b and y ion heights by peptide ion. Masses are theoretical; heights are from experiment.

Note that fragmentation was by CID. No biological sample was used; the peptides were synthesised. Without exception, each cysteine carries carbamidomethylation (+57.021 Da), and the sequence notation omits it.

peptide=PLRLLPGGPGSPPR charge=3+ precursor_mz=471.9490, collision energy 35
175.1190 2 y1
185.1159 2 y3++
272.1717 3 y2
297.2103 25 b5++
305.6690 100 y6++
334.1797 12 y7++
345.7367 16 b6++
367.2452 4 b3
369.2245 46 y3
374.2474 3 b7++
402.7581 35 b8++
411.2169 88 y9++
451.2845 6 b9++
456.2565 26 y4
480.3293 7 b4
513.2780 29 y5
523.3113 35 b11++
524.3009 5 y11++
593.4133 57 b5
602.3515 6 y12++
610.3307 28 y6
658.8935 4 y13++
667.3522 4 y7
724.3737 9 y8
747.4875 15 b7
804.5090 63 b8
821.4265 5 y9

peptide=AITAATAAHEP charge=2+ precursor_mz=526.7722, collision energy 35
185.1284 14 b2
245.1132 8 y2
286.1761 14 b3
313.1506 3 y6++
357.2133 13 b4
382.1721 49 y3
428.2504 44 b5
434.7116 46 y9++
453.2092 100 y4
469.2405 40 b10++
491.2536 5 y10++
600.3351 41 b7
625.2940 86 y6
671.3723 34 b8
696.3311 54 y7
767.3682 29 y8
808.4312 37 b9
868.4159 71 y9
937.4738 45 b10

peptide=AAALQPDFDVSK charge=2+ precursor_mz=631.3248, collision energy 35
214.1186 8 b3
234.1448 1 y2
327.2027 16 b4
448.2402 2 y4
455.2613 30 b5
468.2271 2 y8++
524.7691 4 y9++
552.3140 1 b6
560.2877 8 y10++
595.3086 2 y5
710.3356 1 y6
807.3883 100 y7
814.4094 2 b8
935.4469 23 y8
1028.5048 3 b10
1048.5310 3 y9
1119.5681 1 y10

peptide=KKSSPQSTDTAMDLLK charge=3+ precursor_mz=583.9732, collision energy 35
216.1343 3 b4++
244.6576 3 y4++
260.1969 3 y2
264.6606 3 b5++
328.6899 6 b6++
344.2292 1 b3
345.6964 1 y6++
372.2060 6 b7++
373.2809 12 y3
396.2202 9 y7++
422.7298 13 b8++
431.2613 4 b4
453.7337 4 y8++
480.2433 49 b9++
488.3079 10 y4
504.2575 8 y9++
528.3140 3 b5
530.7671 19 b10++
547.7736 9 y10++
566.2856 100 b11++
611.8029 1 y11++
619.3484 41 y5
631.8059 9 b12++
656.3726 15 b6
660.3292 14 y12++
689.3194 15 b13++
690.3855 41 y6
703.8452 5 y13++
743.4046 10 b7
745.8614 9 b14++
747.3613 4 y14++
791.4332 55 y7
802.4034 40 b15++
811.4087 14 y15++
844.4523 3 b8
906.4601 49 y8
959.4792 3 b9
1007.5078 15 y9
1094.5398 18 y10

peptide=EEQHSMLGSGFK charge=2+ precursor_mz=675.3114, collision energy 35
482.2395 25 y9++
495.2562 38 y5
524.2100 25 b4
528.7244 12 b10++
546.2687 38 y10++
608.3402 25 y6
610.7900 12 y11++
611.2420 25 b5
739.3807 38 y7
826.4128 100 y8
855.3665 25 b7
963.4717 62 y9
1203.5099 12 b11

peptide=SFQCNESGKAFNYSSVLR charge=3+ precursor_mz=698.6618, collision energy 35
235.1077 7 b2
288.2030 4 y2
363.1663 5 b3
387.2714 4 y3
419.7245 2 y7++
474.3035 19 y4
493.2587 6 y8++
519.7191 3 b9++
523.1970 6 b4
528.7773 2 y9++
555.2377 17 b10++
561.3355 53 y5
592.8248 5 y10++
621.3355 82 y11++
628.7719 22 b11++
637.2399 2 b5
664.8515 34 y12++
685.7933 10 b12++
724.3988 36 y6
729.3728 13 y13++
766.2825 9 b6
767.3250 28 b13++
786.3943 36 y14++
810.8410 8 b14++
838.4418 46 y7
853.3145 4 b7
854.3570 3 b15++
866.4096 100 y15++
903.8912 2 b16++
910.3359 2 b8
930.4389 96 y16++
960.4332 19 b17++
985.5101 17 y8
1038.4309 4 b9
1056.5472 5 y9
1109.4680 8 b10
1256.5365 2 b11